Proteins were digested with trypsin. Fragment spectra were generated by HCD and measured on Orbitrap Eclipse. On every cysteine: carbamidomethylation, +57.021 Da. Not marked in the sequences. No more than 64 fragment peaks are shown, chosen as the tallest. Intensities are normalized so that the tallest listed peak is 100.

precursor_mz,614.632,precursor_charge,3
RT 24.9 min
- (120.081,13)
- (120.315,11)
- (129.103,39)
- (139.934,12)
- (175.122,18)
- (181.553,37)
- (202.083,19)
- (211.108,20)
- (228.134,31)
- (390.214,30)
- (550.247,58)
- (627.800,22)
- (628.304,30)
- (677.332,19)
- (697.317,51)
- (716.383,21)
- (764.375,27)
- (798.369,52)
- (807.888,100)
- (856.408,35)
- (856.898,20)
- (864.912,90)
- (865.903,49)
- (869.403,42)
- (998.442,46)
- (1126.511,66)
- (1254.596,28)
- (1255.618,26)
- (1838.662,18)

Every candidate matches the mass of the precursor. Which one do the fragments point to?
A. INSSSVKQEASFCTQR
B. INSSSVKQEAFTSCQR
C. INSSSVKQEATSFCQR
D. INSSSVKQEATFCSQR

Which one? D, INSSSVKQEATFCSQR. Matched ions (b and y): 13 for A, 14 for B, 14 for C and 16 for D.

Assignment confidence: very high, 99%
Interpreted peaks:
immonium F 120.081
y1 175.122
internal NS 202.083
b2-NH3 211.108
b2 228.134
y3 390.214
y4 550.247
y10++ 627.800
y10++ iso1 628.304
y11++ 677.332
y5 697.317
b7 716.383
y13++ 764.375
y6 798.369
y14++ 807.888
y15-NH3++ 856.408
y15++ 864.912
y7 869.403
y8 998.442
y9 1126.511
y10 1254.596